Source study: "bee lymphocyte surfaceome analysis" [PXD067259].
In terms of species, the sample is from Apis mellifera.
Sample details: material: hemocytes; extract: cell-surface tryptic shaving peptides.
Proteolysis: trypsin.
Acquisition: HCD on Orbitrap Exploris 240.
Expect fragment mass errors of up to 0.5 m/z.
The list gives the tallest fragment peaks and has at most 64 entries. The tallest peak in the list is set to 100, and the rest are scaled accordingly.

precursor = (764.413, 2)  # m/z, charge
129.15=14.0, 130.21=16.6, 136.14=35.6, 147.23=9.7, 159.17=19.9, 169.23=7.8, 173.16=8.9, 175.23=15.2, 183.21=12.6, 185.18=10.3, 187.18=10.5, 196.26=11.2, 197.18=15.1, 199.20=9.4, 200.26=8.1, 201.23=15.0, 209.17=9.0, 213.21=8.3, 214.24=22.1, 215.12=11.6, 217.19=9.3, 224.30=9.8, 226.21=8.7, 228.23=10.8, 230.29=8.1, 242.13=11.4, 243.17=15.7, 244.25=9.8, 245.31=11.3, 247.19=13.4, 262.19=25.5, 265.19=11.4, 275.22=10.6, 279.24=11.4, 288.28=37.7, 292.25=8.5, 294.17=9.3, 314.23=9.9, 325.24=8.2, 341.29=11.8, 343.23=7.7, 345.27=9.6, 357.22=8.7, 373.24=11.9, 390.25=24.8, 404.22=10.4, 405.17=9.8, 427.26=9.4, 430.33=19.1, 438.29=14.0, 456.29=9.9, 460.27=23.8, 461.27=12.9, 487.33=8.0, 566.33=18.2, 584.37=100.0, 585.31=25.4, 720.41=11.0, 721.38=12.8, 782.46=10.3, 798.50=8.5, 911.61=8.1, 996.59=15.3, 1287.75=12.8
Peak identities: 129.15: y1-H2O, 130.21: y1-NH3, 147.23: y1, 262.19: b2, 373.24: b3-NH3, 390.25: b3, 430.33: y4, 456.29: y9^2, 487.33: y5, 566.33: y6-H2O, 584.37: y6, 585.31: y6+i, 798.50: y8, 911.61: y9
Sequence: FNQVQITIPGPGEK (0.99)
Mods: none
Chemical formula: C69H110N18O21
Calculated mass: 1526.8093 Da
Share of listed intensity explained: 32%
Bonds covered: 8 of 13
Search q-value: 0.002
Organism: Apis mellifera
Observed mass: 1526.811 Da
Order not fixed by the main ion series: F1-N2, V4-Q5, T7-I8, P11-E13